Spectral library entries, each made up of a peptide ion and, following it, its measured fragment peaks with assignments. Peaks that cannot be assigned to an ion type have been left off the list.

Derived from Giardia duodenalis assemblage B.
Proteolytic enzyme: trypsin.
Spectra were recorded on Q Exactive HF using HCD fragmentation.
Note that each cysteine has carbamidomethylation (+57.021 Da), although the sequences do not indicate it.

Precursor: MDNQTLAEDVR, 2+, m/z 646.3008
101.071;11.8(imm Q)  104.053;37.8(imm M)  175.119;60.9(y1)  219.079;22.5(a2)  243.108;19.8(int(NQ))
247.075;32.2(b2)  274.187;100.0(y2)  361.119;12.0(b3)  389.213;16.9(y3)  514.270;12.6(y9-H2O++)
518.258;15.8(y4)  589.296;64.0(y5)  702.380;56.9(y6)  803.429;64.6(y7)  914.463;9.2(y8-NH3)
1045.526;15.4(y9)  1160.550;9.1(y10)
Conf.: 0.99